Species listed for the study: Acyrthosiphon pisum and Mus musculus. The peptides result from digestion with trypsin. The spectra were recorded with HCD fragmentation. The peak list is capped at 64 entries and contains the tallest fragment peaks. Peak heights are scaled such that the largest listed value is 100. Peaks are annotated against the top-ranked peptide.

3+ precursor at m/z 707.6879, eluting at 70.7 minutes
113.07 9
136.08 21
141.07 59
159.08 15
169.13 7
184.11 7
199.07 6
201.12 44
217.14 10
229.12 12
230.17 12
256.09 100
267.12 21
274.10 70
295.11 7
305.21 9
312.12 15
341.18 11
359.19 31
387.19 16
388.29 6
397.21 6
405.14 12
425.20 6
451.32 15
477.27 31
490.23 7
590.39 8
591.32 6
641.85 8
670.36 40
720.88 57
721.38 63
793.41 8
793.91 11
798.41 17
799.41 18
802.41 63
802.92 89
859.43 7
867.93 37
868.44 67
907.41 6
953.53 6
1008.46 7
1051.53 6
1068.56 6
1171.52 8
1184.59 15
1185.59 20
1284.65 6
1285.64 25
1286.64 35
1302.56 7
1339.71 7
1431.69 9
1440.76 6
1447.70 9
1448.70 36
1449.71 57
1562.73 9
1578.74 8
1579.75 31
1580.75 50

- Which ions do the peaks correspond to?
  451.32: y1; 953.53: y4; 477.27: y4²⁺; 1068.56: y5; 591.32: y6²⁺; 641.85: y7²⁺; 1339.71: y8; 670.36: y8²⁺; 1440.76: y9; 720.88: y9²⁺; 802.41: y10²⁺; 867.93: y11²⁺; 159.08: b2; 274.10: b3; 387.19: b4; 590.39: y2-NH3; 1051.53: y5-NH3; 793.41: y10-H2O²⁺; 141.07: b2-H2O; 256.09: b3-H2O; 359.19: a4; 201.12: internal-DI-CO; 229.12: internal-DI; 267.12: internal-MY-CO; 295.11: internal-MY; 136.08: imm Y; 305.21: whole tag; 721.38: y9²⁺+i; 793.91: y10-H2O²⁺+i; 802.92: y10²⁺+i; 868.44: y11²⁺+i

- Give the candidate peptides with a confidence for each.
  GTDIMYTGTLDC[Carbamidomethyl]WRK[TMTpro]
Confidence: 99%
Not ruled out: none

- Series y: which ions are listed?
  y1, y4, y5, y6, y7, y8, y9, y10 and y11.

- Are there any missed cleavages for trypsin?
  1 (after R14).

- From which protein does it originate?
  ADP/ATP translocase 2 (Slc25a5, P51881, Mus musculus), residues 246 to 260.